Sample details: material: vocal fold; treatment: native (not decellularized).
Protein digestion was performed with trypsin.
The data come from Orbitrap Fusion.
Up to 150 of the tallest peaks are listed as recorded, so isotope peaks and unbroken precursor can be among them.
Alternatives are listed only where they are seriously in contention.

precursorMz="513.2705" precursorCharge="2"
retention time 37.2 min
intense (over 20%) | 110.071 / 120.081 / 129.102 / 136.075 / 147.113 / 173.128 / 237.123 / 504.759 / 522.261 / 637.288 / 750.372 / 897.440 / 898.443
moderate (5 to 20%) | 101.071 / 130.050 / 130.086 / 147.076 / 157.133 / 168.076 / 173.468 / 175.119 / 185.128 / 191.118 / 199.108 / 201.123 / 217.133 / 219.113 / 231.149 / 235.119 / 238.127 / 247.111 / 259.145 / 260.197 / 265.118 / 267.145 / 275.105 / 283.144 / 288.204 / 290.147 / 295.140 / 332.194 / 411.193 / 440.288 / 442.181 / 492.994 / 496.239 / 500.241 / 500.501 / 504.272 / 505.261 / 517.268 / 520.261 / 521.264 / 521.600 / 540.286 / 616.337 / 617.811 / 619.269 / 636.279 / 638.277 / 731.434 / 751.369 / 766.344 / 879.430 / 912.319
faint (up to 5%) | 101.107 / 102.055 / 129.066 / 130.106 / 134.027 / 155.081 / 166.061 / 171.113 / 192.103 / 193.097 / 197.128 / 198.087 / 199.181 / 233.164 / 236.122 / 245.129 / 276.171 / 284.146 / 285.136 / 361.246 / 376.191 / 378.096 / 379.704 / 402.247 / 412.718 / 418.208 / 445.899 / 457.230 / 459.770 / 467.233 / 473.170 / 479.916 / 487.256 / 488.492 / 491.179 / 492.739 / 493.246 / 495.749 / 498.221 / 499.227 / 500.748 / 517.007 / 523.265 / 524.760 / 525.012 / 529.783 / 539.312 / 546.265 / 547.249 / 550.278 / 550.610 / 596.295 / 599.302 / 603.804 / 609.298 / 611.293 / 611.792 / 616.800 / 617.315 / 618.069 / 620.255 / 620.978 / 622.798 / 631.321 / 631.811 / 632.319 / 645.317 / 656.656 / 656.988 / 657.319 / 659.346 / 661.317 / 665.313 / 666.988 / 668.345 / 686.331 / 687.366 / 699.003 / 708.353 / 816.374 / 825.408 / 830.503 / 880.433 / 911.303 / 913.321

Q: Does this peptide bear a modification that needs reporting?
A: Yes, it has carboxymethylation on C5.

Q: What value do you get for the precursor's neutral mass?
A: That works out to 1024.526 Da: (m/z − 1.00728) × 2.

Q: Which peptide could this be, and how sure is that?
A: KFIDC[Carboxymethyl]TLK [0.99]

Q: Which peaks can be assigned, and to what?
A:
* 129.10 = y(1)-H2O
* 897.44 = y(7)
* 750.37 = y(6)
* 120.08 = immonium F
* 504.76 = prec-NH3++
* 147.11 = y(1)
* 898.44 = y(7) isotope
* 637.29 = y(5)
* 522.26 = y(4)
* 130.09 = y(1)-NH3
* 505.26 = prec-NH3++ isotope
* 751.37 = y(6) isotope
* 504.27 = prec-H2O++
* 260.20 = y(2)
* 879.43 = b(7)
* 259.15 = b(2)-NH3
* 766.34 = b(6)
* 361.25 = y(3)
* 880.43 = b(7) isotope
* 620.26 = y(5)-NH3
* 276.17 = b(2)
* 491.18 = int(IDC[Carboxymethyl]T)
* 487.26 = b(4)-NH3
* 130.11 = y(1)-H2O isotope
* 101.11 = a(1)
* 378.10 = int(DC[Carboxymethyl]T)
* 523.27 = y(4) isotope

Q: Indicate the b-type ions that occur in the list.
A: b2, b6 and b7.